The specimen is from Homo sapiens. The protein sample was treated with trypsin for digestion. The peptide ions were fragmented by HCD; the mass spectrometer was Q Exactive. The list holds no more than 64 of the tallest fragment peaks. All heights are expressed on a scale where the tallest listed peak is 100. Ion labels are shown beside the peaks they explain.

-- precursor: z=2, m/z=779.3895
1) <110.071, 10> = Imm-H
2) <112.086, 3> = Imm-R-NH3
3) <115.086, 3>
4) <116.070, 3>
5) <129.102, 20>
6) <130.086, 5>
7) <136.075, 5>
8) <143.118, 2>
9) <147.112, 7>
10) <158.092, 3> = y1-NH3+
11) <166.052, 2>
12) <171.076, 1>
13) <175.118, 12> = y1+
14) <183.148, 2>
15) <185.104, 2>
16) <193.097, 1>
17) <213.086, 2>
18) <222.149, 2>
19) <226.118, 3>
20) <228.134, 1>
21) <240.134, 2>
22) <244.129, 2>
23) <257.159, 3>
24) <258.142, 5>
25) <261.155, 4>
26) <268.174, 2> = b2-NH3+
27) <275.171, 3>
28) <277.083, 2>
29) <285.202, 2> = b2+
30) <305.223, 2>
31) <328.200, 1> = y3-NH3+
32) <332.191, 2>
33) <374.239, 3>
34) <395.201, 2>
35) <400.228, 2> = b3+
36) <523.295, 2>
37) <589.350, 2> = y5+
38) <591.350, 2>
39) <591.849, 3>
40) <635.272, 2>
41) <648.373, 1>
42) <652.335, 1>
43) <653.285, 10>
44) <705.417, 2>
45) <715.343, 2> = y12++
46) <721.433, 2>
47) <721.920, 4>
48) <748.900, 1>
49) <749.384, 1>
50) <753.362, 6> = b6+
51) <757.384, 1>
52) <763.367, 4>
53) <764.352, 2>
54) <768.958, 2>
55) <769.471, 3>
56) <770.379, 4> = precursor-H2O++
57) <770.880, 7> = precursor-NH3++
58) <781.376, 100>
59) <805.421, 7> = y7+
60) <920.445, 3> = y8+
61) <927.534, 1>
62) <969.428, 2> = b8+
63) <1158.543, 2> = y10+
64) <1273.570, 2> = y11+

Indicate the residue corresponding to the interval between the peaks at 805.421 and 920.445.
They sit 115.024 apart, and that matches aspartate (D) (residue mass 115.027).

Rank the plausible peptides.
* KRN[+0.9840]THDSEMLGLR | 0.99

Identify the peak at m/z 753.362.
It is b6+ at m/z 753.362: the first 6 residues (KRNTHD), charge 1+.